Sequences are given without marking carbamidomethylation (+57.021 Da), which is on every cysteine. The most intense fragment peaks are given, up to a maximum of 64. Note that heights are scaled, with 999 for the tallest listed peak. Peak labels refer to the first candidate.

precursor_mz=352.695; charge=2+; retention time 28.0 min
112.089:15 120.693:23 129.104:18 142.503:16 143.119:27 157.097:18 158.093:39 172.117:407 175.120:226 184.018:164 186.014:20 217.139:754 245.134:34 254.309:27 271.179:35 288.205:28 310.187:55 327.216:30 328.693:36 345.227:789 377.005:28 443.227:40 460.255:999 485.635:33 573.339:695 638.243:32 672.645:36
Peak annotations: 175.120 is y1; 288.205 is y2; 345.227 is y3; 460.255 is y4; 573.339 is y5; 245.134 is b2; 158.093 is y1-NH3; 271.179 is y2-NH3; 327.216 is y3-H2O; 443.227 is y4-NH3; 217.139 is a2; 112.089 is imm. R-NH3
Peptide: MLDGLR 0.99
Mods: none
Chemical formula: C29H53N9O9S
Calculated mass: 703.3687 Da
Intensity explained: 80%
Cleavages seen: 5 of 5
Neutral mass: 703.375 Da
Stretches of unproven order: none

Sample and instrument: Sampled organism(s): Homo sapiens. The peptides come from proteins digested with trypsin. Precursors were fragmented using HCD.